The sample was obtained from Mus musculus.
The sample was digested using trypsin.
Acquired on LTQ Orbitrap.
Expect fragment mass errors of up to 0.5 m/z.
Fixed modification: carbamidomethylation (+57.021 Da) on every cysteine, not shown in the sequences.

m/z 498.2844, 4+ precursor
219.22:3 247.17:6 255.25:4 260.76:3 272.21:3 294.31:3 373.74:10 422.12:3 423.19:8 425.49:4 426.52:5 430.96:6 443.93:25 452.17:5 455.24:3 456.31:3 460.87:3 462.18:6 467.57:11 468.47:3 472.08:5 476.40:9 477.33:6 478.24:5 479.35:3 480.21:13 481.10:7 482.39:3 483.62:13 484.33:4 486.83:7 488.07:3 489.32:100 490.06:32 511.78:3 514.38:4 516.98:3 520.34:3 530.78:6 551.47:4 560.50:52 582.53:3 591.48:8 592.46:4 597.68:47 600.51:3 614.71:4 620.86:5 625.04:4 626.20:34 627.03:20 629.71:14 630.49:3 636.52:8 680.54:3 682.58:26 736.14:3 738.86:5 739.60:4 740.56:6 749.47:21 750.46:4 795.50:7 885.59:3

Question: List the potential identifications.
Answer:
1) LSSLIILMPHHVEPLER(+6) - firm, 99%

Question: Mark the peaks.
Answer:
423.19	y3
520.34	y4
511.78	y8²⁺
560.50	y9²⁺
626.20	y10²⁺
682.58	y11²⁺
738.86	y12²⁺
795.50	y13²⁺
597.68	y15³⁺
514.38	b5
740.56	b7
591.48	y15-H2O³⁺

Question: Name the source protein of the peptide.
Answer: Serpin H1 (Serpinh1, P19324), residues 263 to 279.

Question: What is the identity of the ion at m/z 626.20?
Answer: m/z 626.20 is y10²⁺: the last 10 residues (MPHHVEPLER), charge 2+.

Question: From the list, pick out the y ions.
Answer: y3, y4, y8, y9, y10, y11, y12, y13 and y15.